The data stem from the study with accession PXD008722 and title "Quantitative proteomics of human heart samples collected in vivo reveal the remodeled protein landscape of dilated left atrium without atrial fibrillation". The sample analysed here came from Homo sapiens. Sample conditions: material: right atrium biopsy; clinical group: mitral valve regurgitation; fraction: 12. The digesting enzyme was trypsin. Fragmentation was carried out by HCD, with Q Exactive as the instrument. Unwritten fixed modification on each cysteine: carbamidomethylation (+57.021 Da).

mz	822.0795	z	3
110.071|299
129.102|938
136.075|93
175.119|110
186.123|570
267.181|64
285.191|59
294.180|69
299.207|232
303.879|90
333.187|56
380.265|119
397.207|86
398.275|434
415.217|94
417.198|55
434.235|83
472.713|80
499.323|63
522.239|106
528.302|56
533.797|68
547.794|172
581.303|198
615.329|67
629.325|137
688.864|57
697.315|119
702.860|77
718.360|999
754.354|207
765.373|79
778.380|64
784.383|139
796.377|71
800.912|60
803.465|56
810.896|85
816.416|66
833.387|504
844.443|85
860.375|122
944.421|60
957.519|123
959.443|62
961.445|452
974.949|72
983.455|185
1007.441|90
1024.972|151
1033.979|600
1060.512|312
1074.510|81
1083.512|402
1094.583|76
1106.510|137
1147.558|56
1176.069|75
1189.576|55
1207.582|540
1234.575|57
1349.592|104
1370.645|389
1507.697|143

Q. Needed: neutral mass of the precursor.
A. That works out to 2463.217 Da: (m/z − 1.00728) × 3.

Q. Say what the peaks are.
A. y1 +R = 175.119, y3 +SA = 333.187, y4 +T = 434.235, y5 +F = 581.303, y6 +H = 718.360, y7 +N[+0.9840] = 833.387, y7(2+) = 417.198, y8 +Q = 961.445, y9 +V = 1060.512, y10 +F = 1207.582, y11 +Y = 1370.645, y12 +H = 1507.697, y12(2+) = 754.354, y13(2+) +L = 810.896, y16(2+) +SEE = 983.455, y17(2+) +T = 1033.979, y18(2+) +V = 1083.512, y19(2+) +K = 1147.558, y19(3+) = 765.373, y20(2+) +G = 1176.069, y20(3+) = 784.383, b3 +IGK = 299.207, b4 +V = 398.275, b5 +T = 499.323, b8 +SEE = 844.443, b9 +L = 957.519, b10 +H = 1094.583, b10(2+) = 547.794, b11(2+) +Y = 629.325, b12(2+) +F = 702.860, b14(2+) +VQ = 816.416, y8-NH3 = 944.421, y8-NH3(2+) = 472.713, y10-H2O = 1189.576, y16-NH3(2+) = 974.949, y17-H2O(2+) = 1024.972, y18-H2O(2+) = 1074.510, b4-H2O = 380.265, int GK = 186.123, int GKV = 285.191, H immonium = 110.071, Y immonium = 136.075

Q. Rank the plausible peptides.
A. IGKVTSEELHYFVQN[+0.9840]HFTSAR (99%)